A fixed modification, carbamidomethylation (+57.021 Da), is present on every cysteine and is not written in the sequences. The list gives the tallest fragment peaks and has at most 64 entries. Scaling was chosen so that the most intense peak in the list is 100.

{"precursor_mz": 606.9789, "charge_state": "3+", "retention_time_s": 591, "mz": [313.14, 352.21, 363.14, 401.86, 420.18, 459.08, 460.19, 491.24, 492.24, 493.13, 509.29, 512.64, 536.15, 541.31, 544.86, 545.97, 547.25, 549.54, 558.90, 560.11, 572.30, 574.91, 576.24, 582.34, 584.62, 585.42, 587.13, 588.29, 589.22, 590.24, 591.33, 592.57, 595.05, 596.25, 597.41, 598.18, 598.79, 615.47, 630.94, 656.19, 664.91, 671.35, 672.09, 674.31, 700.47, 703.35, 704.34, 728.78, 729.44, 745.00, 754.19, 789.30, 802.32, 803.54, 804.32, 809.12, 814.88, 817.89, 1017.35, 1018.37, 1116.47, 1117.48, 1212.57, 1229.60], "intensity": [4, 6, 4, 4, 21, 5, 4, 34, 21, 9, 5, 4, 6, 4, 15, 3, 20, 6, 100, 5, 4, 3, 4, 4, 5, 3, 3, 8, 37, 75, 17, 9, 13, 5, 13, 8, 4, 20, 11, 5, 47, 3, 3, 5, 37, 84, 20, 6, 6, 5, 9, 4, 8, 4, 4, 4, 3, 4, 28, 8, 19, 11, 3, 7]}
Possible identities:
#1 LAQFVDDGGNVLVAGSEK - 0.99
Modified residues: none
Formula: C79H127N21O28
Monoisotopic mass: 1817.9159 Da
Bond coverage: 11 of 17
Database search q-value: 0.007
Protein match: Dolichyl-diphosphooligosaccharide--protein glycosyltransferase 48 kDa subunit (Ost48, Q24319)
Taxon: Drosophila melanogaster
Observed mass: 1817.915 Da
Ions assigned:
* 363.14 = y3
* 420.18 = y4
* 491.24 = y5
* 590.24 = y6
* 703.35 = y7
* 352.21 = y7^2
* 802.32 = y8
* 630.94 = y13^2
* 754.19 = y15^2
* 817.89 = y16^2
* 313.14 = b3
* 674.31 = b6
* 789.30 = b7
* 1017.35 = b10
* 509.29 = b10^2
* 1116.47 = b11
* 558.90 = b11^2
* 1229.60 = b12
* 615.47 = b12^2
* 664.91 = b13^2
* 700.47 = b14^2
* 728.78 = b15^2
* 572.30 = y6-18
* 541.31 = b5-18
* 1212.57 = b12-17
* 591.33 = y6 13C
* 704.34 = y7 13C
* 1018.37 = b10 13C
* 1117.48 = b11 13C

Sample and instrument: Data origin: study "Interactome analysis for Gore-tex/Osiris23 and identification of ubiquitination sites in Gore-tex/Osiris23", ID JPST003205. The material is from Drosophila melanogaster. S2 cells transfected with HA- or Flag-tagged Gox; RIPA lysis; immunoprecipitation with antibody magnetic beads; digestion; nanoLC C18 with LTQ-Orbitrap Velos Pro (CID, experiment 1) or Orbitrap Eclipse with Aurora column (HCD, experiments 2-3), data-dependent. Sample details: strain: Schneider 2 (S2) cells; material: cultured cells; medium: Sf-900II serum-free medium. The proteins were cleaved with trypsin. Fragment masses are of low resolution, good to about 0.5 m/z.